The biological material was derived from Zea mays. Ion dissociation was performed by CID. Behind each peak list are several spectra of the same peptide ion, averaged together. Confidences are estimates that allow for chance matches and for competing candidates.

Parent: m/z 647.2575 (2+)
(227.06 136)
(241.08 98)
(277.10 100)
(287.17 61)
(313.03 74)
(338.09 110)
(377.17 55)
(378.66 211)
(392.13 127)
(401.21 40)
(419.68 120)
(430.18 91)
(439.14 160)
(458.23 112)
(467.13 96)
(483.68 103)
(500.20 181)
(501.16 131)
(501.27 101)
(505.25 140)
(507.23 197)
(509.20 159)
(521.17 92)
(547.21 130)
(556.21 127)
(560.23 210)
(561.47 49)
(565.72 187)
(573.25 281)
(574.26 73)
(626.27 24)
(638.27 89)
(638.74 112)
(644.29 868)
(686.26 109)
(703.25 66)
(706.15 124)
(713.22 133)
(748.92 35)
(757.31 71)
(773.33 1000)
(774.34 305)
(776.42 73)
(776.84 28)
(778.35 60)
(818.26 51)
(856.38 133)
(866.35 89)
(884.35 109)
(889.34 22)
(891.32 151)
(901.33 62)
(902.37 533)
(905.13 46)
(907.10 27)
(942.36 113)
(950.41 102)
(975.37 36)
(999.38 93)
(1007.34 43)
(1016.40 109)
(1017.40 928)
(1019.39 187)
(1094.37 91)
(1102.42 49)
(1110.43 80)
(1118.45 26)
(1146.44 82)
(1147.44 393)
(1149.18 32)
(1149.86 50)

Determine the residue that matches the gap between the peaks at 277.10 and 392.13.
Observed difference: 115.03. Matching residue: aspartate (D). Residue mass: 115.03.

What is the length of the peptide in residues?
It has 13 residues.

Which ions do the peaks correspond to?
y_2 (277.10), y_3 (392.13), y_4 (521.17), y_10 (1007.34), y_11 (1094.37), b_3 (287.17), b_5 (401.21), b_6 (458.23), b_7 (573.25), b_8 (644.29), b_9 (773.33), b_10 (902.37), b_11 (1017.40), b_11++ (509.20), b_12 (1146.44), y_6-H2O (703.25), y_7-H2O (818.26), y_12-H2O (1147.44), b_7-NH3 (556.21), b_8-H2O (626.27), b_9-NH3++ (378.66), b_10-H2O (884.35), b_11-H2O (999.38), b_11-H2O++ (500.20), a_12 (1118.45), precursor-NH3++ (638.74)

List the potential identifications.
KASGGGDAEEDEE (confidence 0.99)

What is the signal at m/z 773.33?
It is b_9 at m/z 773.33: the first 9 residues (KASGGGDAE), charge 1+.

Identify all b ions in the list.
b3, b5, b6, b7, b8, b9, b10, b11 and b12.